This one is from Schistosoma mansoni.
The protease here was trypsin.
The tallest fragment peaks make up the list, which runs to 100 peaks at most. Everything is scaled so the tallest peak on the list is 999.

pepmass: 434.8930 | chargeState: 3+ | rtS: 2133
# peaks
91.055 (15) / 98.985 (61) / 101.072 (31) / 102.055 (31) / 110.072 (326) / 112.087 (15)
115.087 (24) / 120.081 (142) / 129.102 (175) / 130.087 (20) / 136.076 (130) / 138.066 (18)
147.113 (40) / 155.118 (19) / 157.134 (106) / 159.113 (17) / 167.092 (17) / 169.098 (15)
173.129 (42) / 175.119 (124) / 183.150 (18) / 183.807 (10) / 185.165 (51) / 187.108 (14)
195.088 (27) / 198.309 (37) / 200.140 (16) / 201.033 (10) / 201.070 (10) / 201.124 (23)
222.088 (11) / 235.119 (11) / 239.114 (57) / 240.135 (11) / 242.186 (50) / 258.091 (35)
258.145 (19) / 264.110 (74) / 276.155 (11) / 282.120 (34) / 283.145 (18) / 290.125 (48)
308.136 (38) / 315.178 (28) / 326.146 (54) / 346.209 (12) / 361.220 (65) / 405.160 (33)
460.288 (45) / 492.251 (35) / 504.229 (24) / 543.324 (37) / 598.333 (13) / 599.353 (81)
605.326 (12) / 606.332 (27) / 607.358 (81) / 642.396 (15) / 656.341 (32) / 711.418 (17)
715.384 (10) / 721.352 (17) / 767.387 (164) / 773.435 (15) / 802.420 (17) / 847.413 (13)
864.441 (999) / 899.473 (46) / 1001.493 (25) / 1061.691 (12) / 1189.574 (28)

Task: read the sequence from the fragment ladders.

The precursor ion (m/z 434.8930, charge 3+) has a neutral mass of 1301.657 Da.

Starting from water plus a proton (19.018), the y series reads from the C-terminus:
y1 175.119: +156.101 = R
y3 361.220: +186.101 = a mass that would fit S + V
y4 460.288: +99.068 = V
y5 607.358: +147.070 = F
y6 767.387: +160.029 = C(+57.02)
y7 864.441: +97.054 = P
y8 1001.493: +137.052 = H
y10 1189.574: +188.081 = a mass that would fit G + M, or S + T
Subtract the last y ion from the whole peptide (MH+): 113.09 = L/I

Reading, N- to C-terminus: L[gap 188.081]HPC[Carbamidomethyl]FV[gap 186.101]R (unresolved stretches are given as masses). Each L may be isoleucine.

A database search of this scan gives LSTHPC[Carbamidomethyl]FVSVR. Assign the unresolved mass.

ST weighs 188.080, for the gap of 188.081.
SV weighs 186.100, for the gap of 186.101.
Total: 1301.655 Da calculated, 1301.657 Da from the precursor.

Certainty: very high
Ions assigned:
175.119	y1
361.220	y3
460.288	y4
607.358	y5
767.387	y6
864.441	y7
1001.493	y8
1189.574	y10
201.124	b2
847.413	y7-NH3
492.251	y8-H2O++
173.129	a2
159.113	int VS-CO
169.098	int VS-H2O
187.108	int VS
235.119	int HP
239.114	int TH
258.091	int PC[Carbamidomethyl]
308.136	int STH-H2O
326.146	int STH
405.160	int PC[Carbamidomethyl]F
504.229	int PC[Carbamidomethyl]FV
110.072	immonium H
112.087	immonium R-NH3
120.081	immonium F